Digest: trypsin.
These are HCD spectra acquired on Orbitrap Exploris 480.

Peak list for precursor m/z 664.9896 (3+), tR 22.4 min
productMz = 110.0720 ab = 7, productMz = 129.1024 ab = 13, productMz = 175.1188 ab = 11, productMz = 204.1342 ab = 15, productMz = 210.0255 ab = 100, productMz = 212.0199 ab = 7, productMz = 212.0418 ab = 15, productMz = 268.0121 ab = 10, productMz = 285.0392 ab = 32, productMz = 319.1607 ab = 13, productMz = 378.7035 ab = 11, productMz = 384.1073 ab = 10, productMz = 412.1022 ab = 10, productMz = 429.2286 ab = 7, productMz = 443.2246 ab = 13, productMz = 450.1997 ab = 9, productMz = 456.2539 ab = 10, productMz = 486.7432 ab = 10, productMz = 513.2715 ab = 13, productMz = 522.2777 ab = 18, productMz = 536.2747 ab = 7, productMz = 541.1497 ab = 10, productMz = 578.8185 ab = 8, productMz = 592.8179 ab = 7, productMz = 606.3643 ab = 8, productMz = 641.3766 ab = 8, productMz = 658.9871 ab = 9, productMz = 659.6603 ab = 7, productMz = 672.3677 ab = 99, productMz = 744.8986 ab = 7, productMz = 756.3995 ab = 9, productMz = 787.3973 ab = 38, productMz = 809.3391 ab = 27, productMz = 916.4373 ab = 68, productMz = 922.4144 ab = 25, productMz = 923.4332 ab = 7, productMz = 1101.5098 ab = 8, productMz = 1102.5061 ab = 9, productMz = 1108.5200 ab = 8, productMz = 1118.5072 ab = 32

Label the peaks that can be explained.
[(204.13, "y2"), (319.16, "y3"), (450.20, "y4"), (809.34, "y7"), (922.41, "y8"), (1108.52, "y10"), (456.25, "b4"), (513.27, "b5"), (641.38, "b6"), (756.40, "b7"), (378.70, "b7^2+"), (443.22, "b8^2+"), (486.74, "b9^2+"), (536.27, "b10^2+"), (592.82, "b11^2+"), (129.10, "y1-H2O"), (658.99, "precursor-H2O^3+")]

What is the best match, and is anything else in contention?
  RAEVGKDESVITEEMN(deam)GK (prob. 99%)

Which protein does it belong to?
Band 4.1-like protein 2 (Epb41l2, O70318), residues 678 to 695.